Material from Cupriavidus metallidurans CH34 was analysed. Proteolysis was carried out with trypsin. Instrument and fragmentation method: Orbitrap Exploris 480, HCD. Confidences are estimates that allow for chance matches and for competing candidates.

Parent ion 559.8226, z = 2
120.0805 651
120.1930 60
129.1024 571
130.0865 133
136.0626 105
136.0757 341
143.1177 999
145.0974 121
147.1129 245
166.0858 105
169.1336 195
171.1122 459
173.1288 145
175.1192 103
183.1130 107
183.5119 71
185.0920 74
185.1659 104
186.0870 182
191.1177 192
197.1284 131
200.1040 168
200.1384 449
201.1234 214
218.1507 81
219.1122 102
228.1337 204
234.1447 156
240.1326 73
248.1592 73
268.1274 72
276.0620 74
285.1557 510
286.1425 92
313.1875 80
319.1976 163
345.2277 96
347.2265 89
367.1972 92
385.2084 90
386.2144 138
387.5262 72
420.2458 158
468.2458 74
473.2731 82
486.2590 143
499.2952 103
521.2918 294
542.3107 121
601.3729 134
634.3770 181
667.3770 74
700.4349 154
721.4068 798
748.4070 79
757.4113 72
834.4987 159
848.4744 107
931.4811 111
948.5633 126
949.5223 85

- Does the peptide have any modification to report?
  No reportable modification.

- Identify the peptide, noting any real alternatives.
    GLNISITTTAK | high, 99%

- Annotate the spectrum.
  y1-H2O: 129.1024
y1-NH3: 130.0865
a2: 143.1177
y1: 147.1129
b2: 171.1122
y2-H2O: 200.1384
y2-NH3: 201.1234
y2: 218.1507
int(LN): 228.1337
b3-NH3: 268.1274
b3: 285.1557
y3: 319.1976
y4: 420.2458
b5-NH3: 468.2458
y5: 521.2918
y6: 634.3770
y7: 721.4068
y8: 834.4987

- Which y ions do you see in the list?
  y1, y2, y3, y4, y5, y6, y7 and y8.